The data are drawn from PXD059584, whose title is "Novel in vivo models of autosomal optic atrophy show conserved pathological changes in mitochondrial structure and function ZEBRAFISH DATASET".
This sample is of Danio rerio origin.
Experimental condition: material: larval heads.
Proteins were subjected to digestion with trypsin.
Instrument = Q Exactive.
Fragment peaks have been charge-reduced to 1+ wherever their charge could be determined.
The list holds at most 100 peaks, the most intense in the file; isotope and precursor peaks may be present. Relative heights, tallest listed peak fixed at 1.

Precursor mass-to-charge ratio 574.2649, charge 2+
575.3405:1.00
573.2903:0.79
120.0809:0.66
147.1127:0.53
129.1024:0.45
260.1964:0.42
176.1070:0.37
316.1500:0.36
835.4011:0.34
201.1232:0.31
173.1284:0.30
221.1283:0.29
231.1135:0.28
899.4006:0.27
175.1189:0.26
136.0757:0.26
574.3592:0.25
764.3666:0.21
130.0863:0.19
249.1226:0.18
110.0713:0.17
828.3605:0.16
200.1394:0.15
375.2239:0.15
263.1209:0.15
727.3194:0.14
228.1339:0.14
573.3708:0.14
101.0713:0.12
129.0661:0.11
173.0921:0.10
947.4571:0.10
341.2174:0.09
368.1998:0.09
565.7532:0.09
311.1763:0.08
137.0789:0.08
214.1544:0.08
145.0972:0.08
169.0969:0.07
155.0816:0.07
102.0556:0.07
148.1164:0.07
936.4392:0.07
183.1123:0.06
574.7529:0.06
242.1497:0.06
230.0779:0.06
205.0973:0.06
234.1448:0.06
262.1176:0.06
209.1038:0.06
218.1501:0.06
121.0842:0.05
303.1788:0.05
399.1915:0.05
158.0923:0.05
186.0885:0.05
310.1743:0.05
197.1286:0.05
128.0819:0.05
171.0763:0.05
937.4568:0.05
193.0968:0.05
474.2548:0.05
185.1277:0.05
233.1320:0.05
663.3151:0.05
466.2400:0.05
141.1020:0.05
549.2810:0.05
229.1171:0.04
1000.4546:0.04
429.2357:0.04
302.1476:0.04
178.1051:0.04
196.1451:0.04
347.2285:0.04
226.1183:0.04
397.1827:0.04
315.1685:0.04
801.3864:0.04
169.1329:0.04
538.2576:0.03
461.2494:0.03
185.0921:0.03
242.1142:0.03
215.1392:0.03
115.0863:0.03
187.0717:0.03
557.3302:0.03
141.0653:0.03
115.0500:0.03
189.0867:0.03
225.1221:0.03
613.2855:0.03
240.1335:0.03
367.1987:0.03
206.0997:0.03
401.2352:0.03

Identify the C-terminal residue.
Arginine (R)

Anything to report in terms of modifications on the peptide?
Yes, modified as follows: oxidation on M6.

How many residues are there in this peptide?
Number of residues: 9.

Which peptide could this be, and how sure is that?
- FTATNM(ox)YQR: 0.99

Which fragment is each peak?
Q immonium	101.0713
F immonium	120.0809
F immonium isotope	121.0842
Y immonium	136.0757
y1-NH3	158.0923
y1	175.1189
a2	221.1283
b2-H2O	231.1135
b2	249.1226
b3-H2O	302.1476
y2	303.1788
y3	466.2400
y4-CH4SO	549.2810
parent-NH3(2+)	565.7532
y4	613.2855
y5	727.3194
y6-CH4SO	764.3666
y6	828.3605
y7-CH4SO	835.4011
y7	899.4006
y8	1000.4546

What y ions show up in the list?
y1, y2, y3, y4, y5, y6, y7 and y8.

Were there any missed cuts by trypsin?
No, none.

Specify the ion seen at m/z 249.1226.
m/z 249.1226 is labelled b2, which refers to the first 2 residues (FT), charge 1+.